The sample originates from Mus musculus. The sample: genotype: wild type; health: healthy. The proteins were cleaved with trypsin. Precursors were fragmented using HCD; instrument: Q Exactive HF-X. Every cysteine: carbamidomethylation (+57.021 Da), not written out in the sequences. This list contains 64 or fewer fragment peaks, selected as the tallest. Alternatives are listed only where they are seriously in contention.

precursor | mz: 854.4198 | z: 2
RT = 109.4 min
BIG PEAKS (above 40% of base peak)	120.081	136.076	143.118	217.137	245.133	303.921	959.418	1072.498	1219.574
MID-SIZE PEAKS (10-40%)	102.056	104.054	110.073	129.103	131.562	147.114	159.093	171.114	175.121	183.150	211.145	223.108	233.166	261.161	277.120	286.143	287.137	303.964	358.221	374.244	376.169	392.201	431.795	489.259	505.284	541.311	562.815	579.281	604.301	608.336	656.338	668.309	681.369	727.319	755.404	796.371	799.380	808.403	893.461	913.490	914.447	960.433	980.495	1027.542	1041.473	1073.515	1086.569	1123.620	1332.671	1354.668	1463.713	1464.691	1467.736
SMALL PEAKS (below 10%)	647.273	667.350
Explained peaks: y1 at 175.12, y6 at 668.31, y7 at 796.37, y8 at 959.42, y9 at 1072.50, y10 at 1219.57, y11 at 1332.67, y12 at 1463.71, b2 at 245.13, b3 at 376.17, b4 at 489.26, a2 at 217.14, int LF-CO at 233.17, int LF at 261.16, int LFL at 374.24, int MLF at 392.20, int IMLF at 505.28, Imm-M at 104.05, Imm-F at 120.08, Imm-Y at 136.08
Proposed peptides:
#1 MIMLFLYQSTMSSR: 99%
Chemical formula: C75H122N18O21S3; Calculated mass: 1706.8194 Da; Mass error: +3.3 ppm; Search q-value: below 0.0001; Protein match: Nuclear mitotic apparatus protein 1 (Numa1, E9Q7G0); Position in protein: 98-111